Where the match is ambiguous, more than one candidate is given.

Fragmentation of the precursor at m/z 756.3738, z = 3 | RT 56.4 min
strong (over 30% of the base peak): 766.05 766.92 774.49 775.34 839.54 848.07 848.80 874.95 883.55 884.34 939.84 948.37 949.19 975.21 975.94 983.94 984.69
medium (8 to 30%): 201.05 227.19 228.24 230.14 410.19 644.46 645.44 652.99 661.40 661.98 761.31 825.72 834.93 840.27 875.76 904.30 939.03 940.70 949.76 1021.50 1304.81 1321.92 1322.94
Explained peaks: 825.72: y15++, 661.40: b11++, 774.49: b13++ +PE, 848.07: b14++ +F, 883.55: b15++ +A, 948.37: b16++ +E, 983.94: b17++ +A, 939.03: b16-H2O++
Ranked matches:
1) QVNIYSHHINDPEFAEALVA (prob. 0.90)
Chemical formula: C102H151N27O32 | Monoisotopic mass: 2266.1018 Da | Share of listed intensity explained: 31% | Bonds covered: 7 of 19 | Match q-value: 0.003 | Measured neutral mass: 2266.100 Da | Cleavage: one end was not made by the enzyme | Stretches of unproven order: Q1-Y5, S6-D11, P12-E13, L18-A20

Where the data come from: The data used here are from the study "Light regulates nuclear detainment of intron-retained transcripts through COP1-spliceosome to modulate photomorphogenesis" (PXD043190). Species sampled: Arabidopsis thaliana. The study asks how light and the E3 ligase COP1 control intron retention and nuclear detainment of intron-retained transcripts through the spliceosome during Arabidopsis seedling photomorphogenesis. For this proteomics part, tagged dominant cop1-6 suppressor proteins (DCS1–DCS6) were immunoprecipitated from overexpression lines, and co-purified proteins were identified to define the DCS interactomes and their links to the spliceosome. The sample: genotype: DCS4 overexpression (Flag tag); treatment: immunoprecipitation bait DCS4 (Flag tag). Proteins were subjected to digestion with trypsin. Data were collected with HCD fragmentation on Orbitrap Fusion. MS2 resolution: low (0.5 m/z tolerance).